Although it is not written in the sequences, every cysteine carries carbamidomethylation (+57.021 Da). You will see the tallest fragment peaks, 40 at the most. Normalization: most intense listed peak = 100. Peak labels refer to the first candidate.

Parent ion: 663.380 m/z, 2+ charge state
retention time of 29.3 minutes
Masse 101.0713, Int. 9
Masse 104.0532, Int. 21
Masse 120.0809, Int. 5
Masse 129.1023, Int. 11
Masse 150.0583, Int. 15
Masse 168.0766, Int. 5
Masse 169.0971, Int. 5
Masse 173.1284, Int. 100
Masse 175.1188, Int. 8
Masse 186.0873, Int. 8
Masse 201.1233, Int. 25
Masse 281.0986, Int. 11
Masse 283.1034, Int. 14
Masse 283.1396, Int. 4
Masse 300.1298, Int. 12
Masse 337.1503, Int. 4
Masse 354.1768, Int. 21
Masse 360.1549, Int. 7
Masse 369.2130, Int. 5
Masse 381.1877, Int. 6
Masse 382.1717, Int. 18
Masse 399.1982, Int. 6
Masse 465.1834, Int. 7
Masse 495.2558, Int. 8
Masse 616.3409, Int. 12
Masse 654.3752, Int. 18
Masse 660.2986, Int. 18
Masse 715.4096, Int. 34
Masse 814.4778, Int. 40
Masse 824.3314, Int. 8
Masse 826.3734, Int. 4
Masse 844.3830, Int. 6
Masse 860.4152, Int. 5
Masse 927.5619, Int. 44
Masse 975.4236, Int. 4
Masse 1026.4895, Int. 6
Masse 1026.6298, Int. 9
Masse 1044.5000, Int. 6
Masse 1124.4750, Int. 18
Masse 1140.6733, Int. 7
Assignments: y1 +R at 175.1188, y5 at 616.3409, y6 +V at 715.4096, y7 +V at 814.4778, y8 +L at 927.5619, y9 +V at 1026.6298, y10 +N at 1140.6733, b2 +QG at 186.0873, b3 +N at 300.1298, b4 +V at 399.1982, b2-H2O at 168.0766, b3-NH3 at 283.1034, b4-H2O at 381.1877, b4-NH3 at 382.1717, b5-NH3 at 495.2558, a1 at 101.0713, precursor-H2O²⁺ at 654.3752
Best match: QGNVLVVNVVER
Certainty: 0.99
Formula: C57H100N18O18
Calculated mass: 1324.7463 Da
Explained intensity: 45%
Backbone bonds with an ion: 7 of 11
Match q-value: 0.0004
Precursor neutral mass: 1324.745 Da
Order taken from the database: Q1-G2, N8-E11

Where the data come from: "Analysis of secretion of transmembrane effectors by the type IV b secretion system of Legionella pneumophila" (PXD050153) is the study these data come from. Material from Legionella pneumophila was analysed. Peptides were produced with trypsin as the protease. Run on Q Exactive, fragmented with HCD.